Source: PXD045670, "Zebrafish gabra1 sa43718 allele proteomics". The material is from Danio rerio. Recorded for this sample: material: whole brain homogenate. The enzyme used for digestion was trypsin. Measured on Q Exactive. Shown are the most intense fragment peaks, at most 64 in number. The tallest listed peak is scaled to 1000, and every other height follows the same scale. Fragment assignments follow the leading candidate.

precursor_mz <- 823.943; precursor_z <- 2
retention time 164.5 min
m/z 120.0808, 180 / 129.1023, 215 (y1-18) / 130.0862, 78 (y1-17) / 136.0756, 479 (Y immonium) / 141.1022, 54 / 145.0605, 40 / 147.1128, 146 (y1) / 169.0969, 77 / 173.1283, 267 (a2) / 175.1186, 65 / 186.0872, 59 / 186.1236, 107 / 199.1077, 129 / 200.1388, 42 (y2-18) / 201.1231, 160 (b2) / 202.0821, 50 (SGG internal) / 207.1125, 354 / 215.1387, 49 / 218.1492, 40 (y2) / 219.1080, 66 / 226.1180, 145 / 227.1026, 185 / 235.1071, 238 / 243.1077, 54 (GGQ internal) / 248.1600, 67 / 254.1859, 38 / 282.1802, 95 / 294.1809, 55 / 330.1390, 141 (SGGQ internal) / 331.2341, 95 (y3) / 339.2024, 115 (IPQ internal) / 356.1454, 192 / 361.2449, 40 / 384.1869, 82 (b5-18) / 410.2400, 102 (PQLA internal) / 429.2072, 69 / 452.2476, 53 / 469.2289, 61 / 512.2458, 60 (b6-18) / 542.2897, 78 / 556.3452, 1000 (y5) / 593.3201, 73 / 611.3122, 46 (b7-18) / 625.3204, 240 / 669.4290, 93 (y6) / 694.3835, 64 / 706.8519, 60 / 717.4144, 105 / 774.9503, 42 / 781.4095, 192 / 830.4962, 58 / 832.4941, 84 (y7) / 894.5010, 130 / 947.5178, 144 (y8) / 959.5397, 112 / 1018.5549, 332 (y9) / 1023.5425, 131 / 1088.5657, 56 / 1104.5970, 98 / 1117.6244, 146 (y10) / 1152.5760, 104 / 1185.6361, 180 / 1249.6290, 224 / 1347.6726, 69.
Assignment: SLSGGQVADYIPQLAK
Reliability: confident, 99%
Modifications: none | Theoretical neutral mass: 1645.8675 Da | Intensity explained: 47% | Bonds covered: 10 of 15 | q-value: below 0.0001 | Protein match: glutaminase (glsa, Q1LWI2) | Protein positions: 163-178 | Protein's organism: Danio rerio | Measured neutral mass: 1645.871 Da | Residues whose order the peaks leave open: S1-L2, S3-Q6, P12-Q13
Probable co-eluting peptide: SFYPEEISSM[Oxidation]VLTK [z=2] - b2 235.1071, y2 248.1600, y3 361.2449, y6 694.3835, y7 781.4095, y8 894.5010, y9 1023.5425, y10 1152.5760, y11 1249.6290